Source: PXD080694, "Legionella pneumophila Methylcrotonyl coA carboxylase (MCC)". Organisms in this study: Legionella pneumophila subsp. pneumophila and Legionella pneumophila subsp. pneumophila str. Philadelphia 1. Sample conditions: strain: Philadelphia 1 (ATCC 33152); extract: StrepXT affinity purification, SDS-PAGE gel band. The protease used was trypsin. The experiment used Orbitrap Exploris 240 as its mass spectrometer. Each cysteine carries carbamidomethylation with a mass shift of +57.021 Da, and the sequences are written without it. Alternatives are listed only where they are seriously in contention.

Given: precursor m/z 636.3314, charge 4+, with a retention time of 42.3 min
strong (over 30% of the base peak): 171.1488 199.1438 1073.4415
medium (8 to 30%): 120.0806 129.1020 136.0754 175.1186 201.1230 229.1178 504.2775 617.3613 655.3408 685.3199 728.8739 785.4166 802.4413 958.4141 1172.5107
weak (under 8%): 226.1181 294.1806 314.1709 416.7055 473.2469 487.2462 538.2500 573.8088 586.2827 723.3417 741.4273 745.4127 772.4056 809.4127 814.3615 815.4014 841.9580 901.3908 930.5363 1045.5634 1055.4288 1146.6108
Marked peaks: 175.1186: y1 +R, 504.2775: y4 +SIE, 617.3613: y5 +L, 745.4127: y6 +Q, 802.4413: y7 +G, 930.5363: y8 +K, 1045.5634: y9 +D, 1146.6108: y10 +T, 573.8088: y10++, 655.3408: y11++ +Y, 728.8739: y12++ +F, 785.4166: y13++ +I, 841.9580: y14++ +L, 229.1178: b2 +VE, 586.2827: b5 +NKD, 723.3417: b6 +H, 487.2462: b8++ +HL, 201.1230: a2, 120.0806: imm(F), 136.0754: imm(Y)
Likeliest peptide: VENKDHHLIFYTDKGQLSIER (0.99)
Calculated mass: 2541.2976 Da | Bond coverage: 15 of 20 | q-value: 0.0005 | From protein: Biotin carboxylase (lpg1829, Q5ZUG9) | Residues: 570-590 | Measured neutral mass: 2541.296 Da
Apparently also in the isolation window: VVDGSEFDEFK (2+), giving 199.1438: b2, 294.1806: y2, 314.1709: b3, 538.2500: y4, 685.3199: y5, 814.3615: y6, 901.3908: y7, 958.4141: y8, 1073.4415: y9, 1172.5107: y10